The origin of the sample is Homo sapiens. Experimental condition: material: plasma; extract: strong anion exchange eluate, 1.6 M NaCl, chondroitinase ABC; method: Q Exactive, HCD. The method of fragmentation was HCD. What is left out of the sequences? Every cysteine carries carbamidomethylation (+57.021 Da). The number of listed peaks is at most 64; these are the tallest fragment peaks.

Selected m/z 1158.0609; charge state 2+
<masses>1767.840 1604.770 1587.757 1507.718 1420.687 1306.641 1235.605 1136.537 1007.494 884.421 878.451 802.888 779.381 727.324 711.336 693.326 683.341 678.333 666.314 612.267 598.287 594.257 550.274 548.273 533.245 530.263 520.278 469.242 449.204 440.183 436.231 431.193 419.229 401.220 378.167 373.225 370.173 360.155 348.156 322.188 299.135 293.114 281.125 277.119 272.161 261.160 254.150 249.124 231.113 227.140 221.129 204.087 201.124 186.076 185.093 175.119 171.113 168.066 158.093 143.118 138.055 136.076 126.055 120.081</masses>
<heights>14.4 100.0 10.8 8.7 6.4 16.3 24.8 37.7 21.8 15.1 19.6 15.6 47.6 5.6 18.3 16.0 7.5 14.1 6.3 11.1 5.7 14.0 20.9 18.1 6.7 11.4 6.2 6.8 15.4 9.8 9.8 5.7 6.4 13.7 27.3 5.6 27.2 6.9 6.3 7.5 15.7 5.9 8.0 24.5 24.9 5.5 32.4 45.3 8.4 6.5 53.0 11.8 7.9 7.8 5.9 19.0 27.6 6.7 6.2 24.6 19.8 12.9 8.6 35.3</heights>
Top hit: AVTFEYPSNAVEEVTQNNFR (99%)
Modified residues: none | Elemental formula: C102H151N27O35 | Calculated mass: 2314.0866 Da | Precursor mass error: +8.9 ppm | Matched intensity: 88% | Backbone bonds with an ion: 18 of 19 | Protein's organism: Homo sapiens | Measured neutral mass: 2314.107 Da
Fragment assignments: y1 (175.119); y2 (322.188); y3 (436.231); y4 (550.274); y5 (678.333); y6 (779.381); y7 (878.451); y8 (1007.494); y9 (1136.537); y10 (1235.605); y11 (1306.641); y12 (1420.687); y13 (1507.718); y14 (1604.770); y14^2 (802.888); y15 (1767.840); y15^2 (884.421); b2 (171.113); b3 (272.161); b4 (419.229); b5 (548.273); b6 (711.336); y1-NH3 (158.093); y4-NH3 (533.245); y14-NH3 (1587.757); b3-H2O (254.150); b4-H2O (401.220); b5-H2O (530.263); b6-H2O (693.326); a2 (143.118); a5 (520.278); a6 (683.341); internal PS (185.093); internal VT (201.124); internal TF-CO (221.129); internal TF-H2O (231.113); internal TF (249.124); internal FE (277.119); internal PSN-H2O (281.125); internal EY (293.114); internal PSN (299.135); internal YPS (348.156); internal TFE-H2O (360.155); internal PSNA (370.173); internal TFE (378.167); internal FEY (440.183); internal PSNAV (469.242); internal PSNAVE (598.287); immonium F (120.081); immonium Y (136.076)